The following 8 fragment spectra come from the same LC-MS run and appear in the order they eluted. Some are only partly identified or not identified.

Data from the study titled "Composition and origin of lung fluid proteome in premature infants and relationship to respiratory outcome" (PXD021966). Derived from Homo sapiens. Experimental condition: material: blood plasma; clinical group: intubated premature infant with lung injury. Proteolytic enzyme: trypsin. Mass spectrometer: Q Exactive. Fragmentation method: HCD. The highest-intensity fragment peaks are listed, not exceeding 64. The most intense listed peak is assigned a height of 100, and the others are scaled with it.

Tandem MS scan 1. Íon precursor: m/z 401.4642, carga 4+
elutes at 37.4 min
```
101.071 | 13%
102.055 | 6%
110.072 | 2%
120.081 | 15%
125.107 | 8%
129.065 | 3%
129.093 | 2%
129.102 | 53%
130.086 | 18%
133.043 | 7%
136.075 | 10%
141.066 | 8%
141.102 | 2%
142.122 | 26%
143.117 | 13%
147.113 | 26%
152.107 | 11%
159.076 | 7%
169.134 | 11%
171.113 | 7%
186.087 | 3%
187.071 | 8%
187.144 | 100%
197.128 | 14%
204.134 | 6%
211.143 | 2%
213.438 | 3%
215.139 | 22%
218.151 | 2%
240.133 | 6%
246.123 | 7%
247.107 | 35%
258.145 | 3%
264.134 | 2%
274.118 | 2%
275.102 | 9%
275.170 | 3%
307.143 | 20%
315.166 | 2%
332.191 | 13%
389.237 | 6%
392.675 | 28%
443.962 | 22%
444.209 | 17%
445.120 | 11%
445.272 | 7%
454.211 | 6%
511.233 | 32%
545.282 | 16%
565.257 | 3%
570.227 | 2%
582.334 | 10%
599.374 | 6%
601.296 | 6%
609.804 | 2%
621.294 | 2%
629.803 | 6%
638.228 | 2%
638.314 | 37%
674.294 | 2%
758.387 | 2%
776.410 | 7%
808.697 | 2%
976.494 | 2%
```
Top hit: LTIGEGQQH(+57.02)HLGGAK (prob. 70%)
Assigned peaks:
```
101.071 | 13% [imm. Q]
102.055 | 6% [imm. E]
110.072 | 2% [imm. H]
120.081 | 15% [unassigned]
125.107 | 8% [unassigned]
129.065 | 3% [unassigned]
129.093 | 2% [unassigned]
129.102 | 53% [y1-H2O]
130.086 | 18% [y1-NH3]
133.043 | 7% [unassigned]
136.075 | 10% [unassigned]
141.066 | 8% [unassigned]
141.102 | 2% [unassigned]
142.122 | 26% [unassigned]
143.117 | 13% [unassigned]
147.113 | 26% [y1]
152.107 | 11% [unassigned]
159.076 | 7% [unassigned]
169.134 | 11% [unassigned]
171.113 | 7% [unassigned]
186.087 | 3% [GGA internal]
187.071 | 8% [unassigned]
187.144 | 100% [a2]
197.128 | 14% [b2-H2O]
204.134 | 6% [unassigned]
211.143 | 2% [unassigned]
213.438 | 3% [unassigned]
215.139 | 22% [b2]
218.151 | 2% [y2]
240.133 | 6% [unassigned]
246.123 | 7% [unassigned]
247.107 | 35% [unassigned]
258.145 | 3% [y3-NH3]
264.134 | 2% [unassigned]
274.118 | 2% [unassigned]
275.102 | 9% [unassigned]
275.170 | 3% [y3]
307.143 | 20% [unassigned]
315.166 | 2% [y4-NH3]
332.191 | 13% [y4]
389.237 | 6% [unassigned]
392.675 | 28% [unassigned]
443.962 | 22% [unassigned]
444.209 | 17% [unassigned]
445.120 | 11% [unassigned]
445.272 | 7% [y5]
454.211 | 6% [unassigned]
511.233 | 32% [unassigned]
545.282 | 16% [y10²⁺]
565.257 | 3% [unassigned]
570.227 | 2% [unassigned]
582.334 | 10% [y6]
599.374 | 6% [unassigned]
601.296 | 6% [y11-NH3²⁺]
609.804 | 2% [y11²⁺]
621.294 | 2% [unassigned]
629.803 | 6% [y12-NH3²⁺]
638.228 | 2% [unassigned]
638.314 | 37% [y12²⁺]
674.294 | 2% [unassigned]
758.387 | 2% [unassigned]
776.410 | 7% [y7]
808.697 | 2% [unassigned]
976.494 | 2% [unassigned]
```

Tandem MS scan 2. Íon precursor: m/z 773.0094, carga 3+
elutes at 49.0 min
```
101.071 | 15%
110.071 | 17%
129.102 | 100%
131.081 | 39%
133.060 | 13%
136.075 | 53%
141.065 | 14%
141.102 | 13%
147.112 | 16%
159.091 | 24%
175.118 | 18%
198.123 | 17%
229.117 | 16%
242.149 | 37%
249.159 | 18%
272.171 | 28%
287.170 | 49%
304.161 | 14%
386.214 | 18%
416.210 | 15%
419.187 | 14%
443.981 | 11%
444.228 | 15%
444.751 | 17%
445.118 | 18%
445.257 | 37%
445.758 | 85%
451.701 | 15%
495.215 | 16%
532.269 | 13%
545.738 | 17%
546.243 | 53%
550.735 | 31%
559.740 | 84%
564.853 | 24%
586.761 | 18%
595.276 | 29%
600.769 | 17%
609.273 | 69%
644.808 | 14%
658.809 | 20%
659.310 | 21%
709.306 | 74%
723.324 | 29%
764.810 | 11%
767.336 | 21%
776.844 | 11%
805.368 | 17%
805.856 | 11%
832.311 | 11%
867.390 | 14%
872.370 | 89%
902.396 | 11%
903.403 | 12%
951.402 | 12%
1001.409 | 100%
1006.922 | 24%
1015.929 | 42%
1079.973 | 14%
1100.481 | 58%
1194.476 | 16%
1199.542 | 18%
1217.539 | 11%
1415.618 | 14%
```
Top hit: (+57.02)-TKEEYGHSEVVEYYC(+57.02)NPR (prob. 55%) or TK(+57.02)EEYGHSEVVEYYC(+57.02)NPR (prob. 15%)
Assigned peaks for the leading candidate:
```
101.071 | 15% [unassigned]
110.071 | 17% [imm. H]
129.102 | 100% [unassigned]
131.081 | 39% [a1]
133.060 | 13% [unassigned]
136.075 | 53% [imm. Y]
141.065 | 14% [unassigned]
141.102 | 13% [unassigned]
147.112 | 16% [unassigned]
159.091 | 24% [unassigned]
175.118 | 18% [y1]
198.123 | 17% [unassigned]
229.117 | 16% [EV internal]
242.149 | 37% [unassigned]
249.159 | 18% [unassigned]
272.171 | 28% [y2]
287.170 | 49% [b2]
304.161 | 14% [unassigned]
386.214 | 18% [y3]
416.210 | 15% [b3]
419.187 | 14% [unassigned]
443.981 | 11% [unassigned]
444.228 | 15% [unassigned]
444.751 | 17% [unassigned]
445.118 | 18% [unassigned]
445.257 | 37% [unassigned]
445.758 | 85% [unassigned]
451.701 | 15% [b7²⁺]
495.215 | 16% [b8²⁺]
532.269 | 13% [unassigned]
545.738 | 17% [unassigned]
546.243 | 53% [y4]
550.735 | 31% [unassigned]
559.740 | 84% [b9²⁺]
564.853 | 24% [unassigned]
586.761 | 18% [unassigned]
595.276 | 29% [unassigned]
600.769 | 17% [unassigned]
609.273 | 69% [b10²⁺]
644.808 | 14% [unassigned]
658.809 | 20% [b11²⁺]
659.310 | 21% [b11²⁺ 13C]
709.306 | 74% [y5]
723.324 | 29% [b12²⁺]
764.810 | 11% [unassigned]
767.336 | 21% [parent-NH3³⁺]
776.844 | 11% [y12²⁺]
805.368 | 17% [unassigned]
805.856 | 11% [unassigned]
832.311 | 11% [unassigned]
867.390 | 14% [unassigned]
872.370 | 89% [y6]
902.396 | 11% [b7]
903.403 | 12% [b7 13C]
951.402 | 12% [y15²⁺]
1001.409 | 100% [y7]
1006.922 | 24% [y16-H2O²⁺]
1015.929 | 42% [y16²⁺]
1079.973 | 14% [y17²⁺]
1100.481 | 58% [y8]
1194.476 | 16% [unassigned]
1199.542 | 18% [y9]
1217.539 | 11% [b10]
1415.618 | 14% [y11]
```

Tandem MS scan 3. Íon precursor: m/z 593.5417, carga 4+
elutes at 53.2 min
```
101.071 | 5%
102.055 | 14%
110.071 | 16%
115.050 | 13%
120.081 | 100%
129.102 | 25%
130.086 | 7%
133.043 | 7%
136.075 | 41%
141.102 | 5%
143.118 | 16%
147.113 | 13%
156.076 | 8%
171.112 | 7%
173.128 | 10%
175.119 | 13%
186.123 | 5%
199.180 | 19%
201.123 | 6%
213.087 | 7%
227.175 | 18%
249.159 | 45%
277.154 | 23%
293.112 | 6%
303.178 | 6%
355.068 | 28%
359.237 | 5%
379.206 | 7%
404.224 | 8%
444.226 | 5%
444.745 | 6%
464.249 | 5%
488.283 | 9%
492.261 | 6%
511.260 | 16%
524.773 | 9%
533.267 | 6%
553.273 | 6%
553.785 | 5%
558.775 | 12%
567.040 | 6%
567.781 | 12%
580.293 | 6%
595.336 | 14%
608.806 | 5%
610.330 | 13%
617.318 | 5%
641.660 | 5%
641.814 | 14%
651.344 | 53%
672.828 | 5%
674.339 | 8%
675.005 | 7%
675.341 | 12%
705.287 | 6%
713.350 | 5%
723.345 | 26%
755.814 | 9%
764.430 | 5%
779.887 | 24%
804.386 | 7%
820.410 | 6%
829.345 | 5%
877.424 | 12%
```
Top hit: KLYH(+57.02)SEAFTVNFGDTEEAKK (prob. 15%) or K(+57.02)LYHSEAFTVNFGDTEEAKK (prob. 10%) or (+57.02)-KLYHSEAFTVNFGDTEEAKK (prob. 5%) or KLYHSE(+57.02)AFTVNFGDTEEAKK (prob. 5%)
Assigned peaks for the leading candidate:
```
101.071 | 5% [unassigned]
102.055 | 14% [imm. E]
110.071 | 16% [imm. H]
115.050 | 13% [unassigned]
120.081 | 100% [imm. F]
129.102 | 25% [y1-H2O]
130.086 | 7% [y1-NH3]
133.043 | 7% [unassigned]
136.075 | 41% [imm. Y]
141.102 | 5% [unassigned]
143.118 | 16% [unassigned]
147.113 | 13% [y1]
156.076 | 8% [unassigned]
171.112 | 7% [unassigned]
173.128 | 10% [unassigned]
175.119 | 13% [unassigned]
186.123 | 5% [unassigned]
199.180 | 19% [unassigned]
201.123 | 6% [unassigned]
213.087 | 7% [unassigned]
227.175 | 18% [unassigned]
249.159 | 45% [unassigned]
277.154 | 23% [unassigned]
293.112 | 6% [unassigned]
303.178 | 6% [unassigned]
355.068 | 28% [unassigned]
359.237 | 5% [unassigned]
379.206 | 7% [unassigned]
404.224 | 8% [unassigned]
444.226 | 5% [unassigned]
444.745 | 6% [unassigned]
464.249 | 5% [unassigned]
488.283 | 9% [unassigned]
492.261 | 6% [unassigned]
511.260 | 16% [unassigned]
524.773 | 9% [unassigned]
533.267 | 6% [unassigned]
553.273 | 6% [unassigned]
553.785 | 5% [unassigned]
558.775 | 12% [b9-H2O²⁺]
567.040 | 6% [unassigned]
567.781 | 12% [b9²⁺]
580.293 | 6% [unassigned]
595.336 | 14% [unassigned]
608.806 | 5% [b10-NH3²⁺]
610.330 | 13% [unassigned]
617.318 | 5% [b10²⁺]
641.660 | 5% [unassigned]
641.814 | 14% [unassigned]
651.344 | 53% [unassigned]
672.828 | 5% [unassigned]
674.339 | 8% [b11²⁺]
675.005 | 7% [unassigned]
675.341 | 12% [unassigned]
705.287 | 6% [unassigned]
713.350 | 5% [unassigned]
723.345 | 26% [unassigned]
755.814 | 9% [unassigned]
764.430 | 5% [unassigned]
779.887 | 24% [unassigned]
804.386 | 7% [unassigned]
820.410 | 6% [y7]
829.345 | 5% [unassigned]
877.424 | 12% [y8]
```

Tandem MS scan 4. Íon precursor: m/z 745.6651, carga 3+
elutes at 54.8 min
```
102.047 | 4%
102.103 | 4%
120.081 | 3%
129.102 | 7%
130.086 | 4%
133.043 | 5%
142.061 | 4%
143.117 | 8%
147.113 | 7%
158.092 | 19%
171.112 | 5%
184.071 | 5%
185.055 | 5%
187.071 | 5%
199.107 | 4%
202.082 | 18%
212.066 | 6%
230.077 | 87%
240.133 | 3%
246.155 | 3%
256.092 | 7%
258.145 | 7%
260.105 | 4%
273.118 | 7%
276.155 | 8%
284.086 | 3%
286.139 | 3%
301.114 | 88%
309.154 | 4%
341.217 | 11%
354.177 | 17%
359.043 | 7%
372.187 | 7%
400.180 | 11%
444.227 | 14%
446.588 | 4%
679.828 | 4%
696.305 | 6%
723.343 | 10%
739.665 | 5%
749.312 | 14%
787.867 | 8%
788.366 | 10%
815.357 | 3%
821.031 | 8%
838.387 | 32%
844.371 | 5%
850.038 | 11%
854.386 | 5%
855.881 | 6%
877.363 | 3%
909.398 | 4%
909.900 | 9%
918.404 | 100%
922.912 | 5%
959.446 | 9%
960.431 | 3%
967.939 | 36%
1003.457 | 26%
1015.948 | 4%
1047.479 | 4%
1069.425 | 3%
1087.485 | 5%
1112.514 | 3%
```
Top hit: (+57.02)-GDAVC(+57.02)TESGWRPLPSC(+57.02)EEK (prob. 65%) or GD(+57.02)AVC(+57.02)TESGWRPLPSC(+57.02)EEK (prob. 5%)
Assigned peaks for the leading candidate:
```
102.047 | 4% [unassigned]
102.103 | 4% [unassigned]
120.081 | 3% [unassigned]
129.102 | 7% [y1-H2O]
130.086 | 4% [y1-NH3]
133.043 | 5% [imm. C(cam)]
142.061 | 4% [unassigned]
143.117 | 8% [AV-CO internal]
147.113 | 7% [y1]
158.092 | 19% [unassigned]
171.112 | 5% [AV internal]
184.071 | 5% [unassigned]
185.055 | 5% [unassigned]
187.071 | 5% [DA internal]
199.107 | 4% [unassigned]
202.082 | 18% [a2]
212.066 | 6% [b2-H2O]
230.077 | 87% [b2]
240.133 | 3% [unassigned]
246.155 | 3% [unassigned]
256.092 | 7% [unassigned]
258.145 | 7% [y2-H2O]
260.105 | 4% [VC(+57.02) internal]
273.118 | 7% [a3]
276.155 | 8% [y2]
284.086 | 3% [unassigned]
286.139 | 3% [DAV internal]
301.114 | 88% [b3]
309.154 | 4% [unassigned]
341.217 | 11% [unassigned]
354.177 | 17% [unassigned]
359.043 | 7% [unassigned]
372.187 | 7% [a4]
400.180 | 11% [b4]
444.227 | 14% [unassigned]
446.588 | 4% [unassigned]
679.828 | 4% [y11²⁺]
696.305 | 6% [unassigned]
723.343 | 10% [y12²⁺]
739.665 | 5% [parent-H2O³⁺]
749.312 | 14% [y6]
787.867 | 8% [y13²⁺]
788.366 | 10% [y13²⁺ 13C]
815.357 | 3% [unassigned]
821.031 | 8% [unassigned]
838.387 | 32% [y14²⁺]
844.371 | 5% [unassigned]
850.038 | 11% [unassigned]
854.386 | 5% [unassigned]
855.881 | 6% [unassigned]
877.363 | 3% [unassigned]
909.398 | 4% [y15-H2O²⁺]
909.900 | 9% [y15-H2O²⁺ 13C]
918.404 | 100% [y15²⁺]
922.912 | 5% [unassigned]
959.446 | 9% [y8]
960.431 | 3% [unassigned]
967.939 | 36% [y16²⁺]
1003.457 | 26% [y17²⁺]
1015.948 | 4% [unassigned]
1047.479 | 4% [unassigned]
1069.425 | 3% [unassigned]
1087.485 | 5% [unassigned]
1112.514 | 3% [unassigned]
```

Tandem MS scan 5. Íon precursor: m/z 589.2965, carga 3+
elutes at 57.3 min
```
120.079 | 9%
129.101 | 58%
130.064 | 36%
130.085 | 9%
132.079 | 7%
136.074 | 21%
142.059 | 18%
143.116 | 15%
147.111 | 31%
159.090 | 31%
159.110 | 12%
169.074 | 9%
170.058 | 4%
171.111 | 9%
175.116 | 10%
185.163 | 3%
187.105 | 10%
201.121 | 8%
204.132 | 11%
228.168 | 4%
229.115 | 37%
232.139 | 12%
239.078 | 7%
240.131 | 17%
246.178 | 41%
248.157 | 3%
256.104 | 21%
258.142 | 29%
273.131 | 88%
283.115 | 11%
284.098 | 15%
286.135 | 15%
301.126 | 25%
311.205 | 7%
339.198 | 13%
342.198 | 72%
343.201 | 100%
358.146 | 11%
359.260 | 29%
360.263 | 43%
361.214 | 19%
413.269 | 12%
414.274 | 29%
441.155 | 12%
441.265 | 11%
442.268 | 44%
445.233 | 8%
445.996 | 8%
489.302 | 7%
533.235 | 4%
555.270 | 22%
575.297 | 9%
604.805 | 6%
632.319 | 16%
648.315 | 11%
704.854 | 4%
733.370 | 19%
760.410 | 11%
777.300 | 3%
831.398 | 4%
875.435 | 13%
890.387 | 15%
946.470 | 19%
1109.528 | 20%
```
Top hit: NWGLSVYADKPE(+57.02)TTK (prob. 45%) or NWGLSVYADK(+57.02)PETTK (prob. 25%)
Assigned peaks for the leading candidate:
```
120.079 | 9% [unassigned]
129.101 | 58% [y1-H2O]
130.064 | 36% [unassigned]
130.085 | 9% [y1-NH3]
132.079 | 7% [unassigned]
136.074 | 21% [imm. Y]
142.059 | 18% [unassigned]
143.116 | 15% [unassigned]
147.111 | 31% [y1]
159.090 | 31% [imm. W]
159.110 | 12% [unassigned]
169.074 | 9% [unassigned]
170.058 | 4% [unassigned]
171.111 | 9% [unassigned]
175.116 | 10% [unassigned]
185.163 | 3% [unassigned]
187.105 | 10% [unassigned]
201.121 | 8% [unassigned]
204.132 | 11% [unassigned]
228.168 | 4% [unassigned]
229.115 | 37% [unassigned]
232.139 | 12% [unassigned]
239.078 | 7% [unassigned]
240.131 | 17% [GLS-H2O internal]
246.178 | 41% [unassigned]
248.157 | 3% [y2]
256.104 | 21% [unassigned]
258.142 | 29% [GLS internal]
273.131 | 88% [a2]
283.115 | 11% [b2-H2O]
284.098 | 15% [b2-NH3]
286.135 | 15% [unassigned]
301.126 | 25% [b2]
311.205 | 7% [unassigned]
339.198 | 13% [unassigned]
342.198 | 72% [unassigned]
343.201 | 100% [unassigned]
358.146 | 11% [b3]
359.260 | 29% [unassigned]
360.263 | 43% [unassigned]
361.214 | 19% [unassigned]
413.269 | 12% [unassigned]
414.274 | 29% [unassigned]
441.155 | 12% [unassigned]
441.265 | 11% [unassigned]
442.268 | 44% [unassigned]
445.233 | 8% [unassigned]
445.996 | 8% [unassigned]
489.302 | 7% [unassigned]
533.235 | 4% [unassigned]
555.270 | 22% [y9²⁺]
575.297 | 9% [unassigned]
604.805 | 6% [y10²⁺]
632.319 | 16% [y5]
648.315 | 11% [y11²⁺]
704.854 | 4% [y12²⁺]
733.370 | 19% [y13²⁺]
760.410 | 11% [y6]
777.300 | 3% [unassigned]
831.398 | 4% [unassigned]
875.435 | 13% [y7]
890.387 | 15% [unassigned]
946.470 | 19% [y8]
1109.528 | 20% [y9]
```

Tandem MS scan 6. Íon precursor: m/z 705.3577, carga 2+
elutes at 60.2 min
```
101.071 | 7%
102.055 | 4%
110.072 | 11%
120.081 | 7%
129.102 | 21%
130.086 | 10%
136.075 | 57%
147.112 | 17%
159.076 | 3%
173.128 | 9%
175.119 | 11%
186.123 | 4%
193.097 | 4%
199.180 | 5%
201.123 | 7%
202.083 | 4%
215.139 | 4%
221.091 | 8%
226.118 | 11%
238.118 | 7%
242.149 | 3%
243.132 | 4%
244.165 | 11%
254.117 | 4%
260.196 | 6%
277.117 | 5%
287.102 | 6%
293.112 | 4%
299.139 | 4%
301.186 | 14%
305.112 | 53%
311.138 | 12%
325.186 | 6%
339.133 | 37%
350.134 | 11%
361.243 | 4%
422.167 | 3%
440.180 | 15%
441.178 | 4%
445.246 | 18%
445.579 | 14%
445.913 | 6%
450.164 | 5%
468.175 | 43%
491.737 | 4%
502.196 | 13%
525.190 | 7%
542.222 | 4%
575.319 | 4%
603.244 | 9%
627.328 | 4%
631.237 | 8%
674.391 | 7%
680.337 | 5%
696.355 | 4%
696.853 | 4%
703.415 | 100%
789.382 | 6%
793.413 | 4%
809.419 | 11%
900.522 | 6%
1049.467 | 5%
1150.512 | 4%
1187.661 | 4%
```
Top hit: ARE(+57.02)DIFMETLK (prob. 15%) or ARED(+57.02)IFMETLK (prob. 10%) or (+57.02)-AREDIFMETLK (prob. 5%)
Assigned peaks for the leading candidate:
```
101.071 | 7% [unassigned]
102.055 | 4% [imm. E]
110.072 | 11% [unassigned]
120.081 | 7% [imm. F]
129.102 | 21% [y1-H2O]
130.086 | 10% [y1-NH3]
136.075 | 57% [unassigned]
147.112 | 17% [y1]
159.076 | 3% [unassigned]
173.128 | 9% [unassigned]
175.119 | 11% [unassigned]
186.123 | 4% [unassigned]
193.097 | 4% [unassigned]
199.180 | 5% [unassigned]
201.123 | 7% [unassigned]
202.083 | 4% [unassigned]
215.139 | 4% [unassigned]
221.091 | 8% [unassigned]
226.118 | 11% [unassigned]
238.118 | 7% [unassigned]
242.149 | 3% [unassigned]
243.132 | 4% [unassigned]
244.165 | 11% [unassigned]
254.117 | 4% [unassigned]
260.196 | 6% [y2]
277.117 | 5% [unassigned]
287.102 | 6% [unassigned]
293.112 | 4% [unassigned]
299.139 | 4% [unassigned]
301.186 | 14% [unassigned]
305.112 | 53% [unassigned]
311.138 | 12% [unassigned]
325.186 | 6% [unassigned]
339.133 | 37% [unassigned]
350.134 | 11% [unassigned]
361.243 | 4% [y3]
422.167 | 3% [unassigned]
440.180 | 15% [unassigned]
441.178 | 4% [unassigned]
445.246 | 18% [unassigned]
445.579 | 14% [unassigned]
445.913 | 6% [unassigned]
450.164 | 5% [unassigned]
468.175 | 43% [unassigned]
491.737 | 4% [unassigned]
502.196 | 13% [unassigned]
525.190 | 7% [unassigned]
542.222 | 4% [unassigned]
575.319 | 4% [unassigned]
603.244 | 9% [unassigned]
627.328 | 4% [unassigned]
631.237 | 8% [unassigned]
674.391 | 7% [unassigned]
680.337 | 5% [unassigned]
696.355 | 4% [parent-H2O²⁺]
696.853 | 4% [parent-H2O²⁺ 13C]
703.415 | 100% [unassigned]
789.382 | 6% [b6]
793.413 | 4% [unassigned]
809.419 | 11% [unassigned]
900.522 | 6% [unassigned]
1049.467 | 5% [b8]
1150.512 | 4% [b9]
1187.661 | 4% [unassigned]
```

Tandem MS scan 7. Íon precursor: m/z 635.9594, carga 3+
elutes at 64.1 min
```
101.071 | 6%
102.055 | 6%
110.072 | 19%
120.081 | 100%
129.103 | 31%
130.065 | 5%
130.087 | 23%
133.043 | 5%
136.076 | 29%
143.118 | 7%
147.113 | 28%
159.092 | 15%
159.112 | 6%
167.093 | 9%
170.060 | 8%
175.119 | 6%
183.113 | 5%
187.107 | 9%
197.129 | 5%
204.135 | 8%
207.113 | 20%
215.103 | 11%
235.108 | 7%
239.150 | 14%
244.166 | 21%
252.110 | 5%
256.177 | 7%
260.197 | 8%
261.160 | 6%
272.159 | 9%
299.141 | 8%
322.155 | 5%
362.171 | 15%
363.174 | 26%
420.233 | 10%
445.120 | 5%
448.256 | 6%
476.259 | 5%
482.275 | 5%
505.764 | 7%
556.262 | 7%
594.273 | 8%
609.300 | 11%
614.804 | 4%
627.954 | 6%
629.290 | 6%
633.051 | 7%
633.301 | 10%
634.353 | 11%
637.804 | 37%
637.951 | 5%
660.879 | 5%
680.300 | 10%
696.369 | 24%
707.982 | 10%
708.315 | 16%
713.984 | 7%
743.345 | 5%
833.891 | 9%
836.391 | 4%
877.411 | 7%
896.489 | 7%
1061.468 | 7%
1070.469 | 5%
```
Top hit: AYWDIMISNH(+57.02)QNSNR (prob. 30%) or AYWDIM(+57.02)ISNHQNSNR (prob. 5%)
Assigned peaks for the leading candidate:
```
101.071 | 6% [imm. Q]
102.055 | 6% [unassigned]
110.072 | 19% [imm. H]
120.081 | 100% [unassigned]
129.103 | 31% [unassigned]
130.065 | 5% [unassigned]
130.087 | 23% [unassigned]
133.043 | 5% [unassigned]
136.076 | 29% [imm. Y]
143.118 | 7% [unassigned]
147.113 | 28% [unassigned]
159.092 | 15% [imm. W]
159.112 | 6% [unassigned]
167.093 | 9% [unassigned]
170.060 | 8% [unassigned]
175.119 | 6% [y1]
183.113 | 5% [unassigned]
187.107 | 9% [unassigned]
197.129 | 5% [unassigned]
204.135 | 8% [unassigned]
207.113 | 20% [a2]
215.103 | 11% [unassigned]
235.108 | 7% [b2]
239.150 | 14% [unassigned]
244.166 | 21% [unassigned]
252.110 | 5% [unassigned]
256.177 | 7% [unassigned]
260.197 | 8% [unassigned]
261.160 | 6% [unassigned]
272.159 | 9% [unassigned]
299.141 | 8% [unassigned]
322.155 | 5% [unassigned]
362.171 | 15% [unassigned]
363.174 | 26% [unassigned]
420.233 | 10% [unassigned]
445.120 | 5% [unassigned]
448.256 | 6% [unassigned]
476.259 | 5% [unassigned]
482.275 | 5% [unassigned]
505.764 | 7% [unassigned]
556.262 | 7% [unassigned]
594.273 | 8% [unassigned]
609.300 | 11% [unassigned]
614.804 | 4% [unassigned]
627.954 | 6% [unassigned]
629.290 | 6% [y10²⁺]
633.051 | 7% [unassigned]
633.301 | 10% [unassigned]
634.353 | 11% [unassigned]
637.804 | 37% [unassigned]
637.951 | 5% [unassigned]
660.879 | 5% [unassigned]
680.300 | 10% [unassigned]
696.369 | 24% [unassigned]
707.982 | 10% [unassigned]
708.315 | 16% [unassigned]
713.984 | 7% [unassigned]
743.345 | 5% [y12²⁺]
833.891 | 9% [unassigned]
836.391 | 4% [y13²⁺]
877.411 | 7% [unassigned]
896.489 | 7% [unassigned]
1061.468 | 7% [unassigned]
1070.469 | 5% [unassigned]
```

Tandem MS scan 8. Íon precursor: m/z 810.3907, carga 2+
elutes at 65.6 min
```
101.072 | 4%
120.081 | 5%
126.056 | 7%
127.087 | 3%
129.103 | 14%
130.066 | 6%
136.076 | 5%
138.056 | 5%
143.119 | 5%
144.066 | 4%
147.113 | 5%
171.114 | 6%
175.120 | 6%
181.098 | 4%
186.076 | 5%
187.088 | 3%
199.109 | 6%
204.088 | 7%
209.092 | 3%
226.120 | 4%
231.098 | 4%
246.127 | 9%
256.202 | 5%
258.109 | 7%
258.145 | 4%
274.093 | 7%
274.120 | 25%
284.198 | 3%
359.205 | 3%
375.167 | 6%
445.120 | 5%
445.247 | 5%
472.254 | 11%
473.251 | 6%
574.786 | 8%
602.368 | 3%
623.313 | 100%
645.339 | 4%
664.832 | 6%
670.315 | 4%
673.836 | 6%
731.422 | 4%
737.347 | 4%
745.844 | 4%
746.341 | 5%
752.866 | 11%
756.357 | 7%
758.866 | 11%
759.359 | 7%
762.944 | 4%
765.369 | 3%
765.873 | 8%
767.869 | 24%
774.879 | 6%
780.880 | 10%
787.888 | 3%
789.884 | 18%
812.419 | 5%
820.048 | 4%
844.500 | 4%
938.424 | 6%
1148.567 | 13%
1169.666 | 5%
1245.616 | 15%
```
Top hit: SWTPPISNSLTC(+57.02)EK (prob. 90%)
PTMs: carbamidomethylation on C12 | Protein's organism: Homo sapiens
Assigned peaks:
```
101.072 | 4% [unassigned]
120.081 | 5% [unassigned]
126.056 | 7% [unassigned]
127.087 | 3% [unassigned]
129.103 | 14% [y1-H2O]
130.066 | 6% [unassigned]
136.076 | 5% [unassigned]
138.056 | 5% [unassigned]
143.119 | 5% [unassigned]
144.066 | 4% [unassigned]
147.113 | 5% [y1]
171.114 | 6% [unassigned]
175.120 | 6% [unassigned]
181.098 | 4% [unassigned]
186.076 | 5% [unassigned]
187.088 | 3% [unassigned]
199.109 | 6% [unassigned]
204.088 | 7% [unassigned]
209.092 | 3% [unassigned]
226.120 | 4% [unassigned]
231.098 | 4% [unassigned]
246.127 | 9% [a2]
256.202 | 5% [unassigned]
258.109 | 7% [unassigned]
258.145 | 4% [y2-H2O]
274.093 | 7% [unassigned]
274.120 | 25% [b2]
284.198 | 3% [unassigned]
359.205 | 3% [unassigned]
375.167 | 6% [b3]
445.120 | 5% [unassigned]
445.247 | 5% [unassigned]
472.254 | 11% [unassigned]
473.251 | 6% [unassigned]
574.786 | 8% [y10²⁺]
602.368 | 3% [unassigned]
623.313 | 100% [y11²⁺]
645.339 | 4% [unassigned]
664.832 | 6% [y12-H2O²⁺]
670.315 | 4% [unassigned]
673.836 | 6% [y12²⁺]
731.422 | 4% [unassigned]
737.347 | 4% [y6]
745.844 | 4% [unassigned]
746.341 | 5% [unassigned]
752.866 | 11% [unassigned]
756.357 | 7% [unassigned]
758.866 | 11% [unassigned]
759.359 | 7% [unassigned]
762.944 | 4% [unassigned]
765.369 | 3% [unassigned]
765.873 | 8% [unassigned]
767.869 | 24% [unassigned]
774.879 | 6% [unassigned]
780.880 | 10% [unassigned]
787.888 | 3% [unassigned]
789.884 | 18% [unassigned]
812.419 | 5% [unassigned]
820.048 | 4% [unassigned]
844.500 | 4% [unassigned]
938.424 | 6% [y8]
1148.567 | 13% [y10]
1169.666 | 5% [unassigned]
1245.616 | 15% [y11]
```